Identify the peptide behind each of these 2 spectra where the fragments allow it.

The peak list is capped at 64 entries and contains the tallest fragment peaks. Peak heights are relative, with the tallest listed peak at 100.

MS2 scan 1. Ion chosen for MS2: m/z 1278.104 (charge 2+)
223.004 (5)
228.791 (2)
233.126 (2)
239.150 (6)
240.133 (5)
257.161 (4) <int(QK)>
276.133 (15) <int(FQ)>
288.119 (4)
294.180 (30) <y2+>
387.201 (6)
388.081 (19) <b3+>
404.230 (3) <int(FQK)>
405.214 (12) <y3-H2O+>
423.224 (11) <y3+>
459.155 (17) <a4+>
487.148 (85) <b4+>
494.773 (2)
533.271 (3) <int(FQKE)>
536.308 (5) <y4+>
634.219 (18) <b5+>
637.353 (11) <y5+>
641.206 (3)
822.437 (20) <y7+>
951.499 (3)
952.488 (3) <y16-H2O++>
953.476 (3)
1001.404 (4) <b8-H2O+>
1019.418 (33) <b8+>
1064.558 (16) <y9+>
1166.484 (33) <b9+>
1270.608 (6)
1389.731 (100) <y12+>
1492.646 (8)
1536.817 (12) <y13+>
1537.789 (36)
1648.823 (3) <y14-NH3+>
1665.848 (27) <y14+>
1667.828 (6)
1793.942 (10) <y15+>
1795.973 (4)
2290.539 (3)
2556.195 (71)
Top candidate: C(+39.99)DEVFQKEFPLDLEGQTIEFK
Posterior probability: 70%
Competing matches: other (30%)

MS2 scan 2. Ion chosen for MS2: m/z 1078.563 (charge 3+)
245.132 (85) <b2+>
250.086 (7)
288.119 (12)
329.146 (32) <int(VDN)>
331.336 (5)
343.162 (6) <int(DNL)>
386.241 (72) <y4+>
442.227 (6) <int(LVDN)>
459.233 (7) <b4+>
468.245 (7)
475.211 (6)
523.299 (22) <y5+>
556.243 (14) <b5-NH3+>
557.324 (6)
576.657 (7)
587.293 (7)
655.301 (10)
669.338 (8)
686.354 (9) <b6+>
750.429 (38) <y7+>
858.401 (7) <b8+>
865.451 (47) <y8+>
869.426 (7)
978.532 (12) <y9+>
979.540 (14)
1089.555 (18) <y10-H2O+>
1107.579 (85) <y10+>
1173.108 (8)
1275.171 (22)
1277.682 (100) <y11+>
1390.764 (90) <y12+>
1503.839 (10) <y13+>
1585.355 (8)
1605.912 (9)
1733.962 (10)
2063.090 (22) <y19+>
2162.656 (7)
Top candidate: MLVDNLGDVTITNDGATILK(+42.01)EIDVQHPAAK
Posterior probability: 40%
Competing matches: other (60%)

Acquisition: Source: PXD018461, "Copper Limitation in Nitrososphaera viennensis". The origin of the sample is Nitrososphaera viennensis EN76. Peptides were generated by digestion with trypsin. Run on Q Exactive Plus. Fragments with a clear isotope pattern were recalculated as singly charged ions.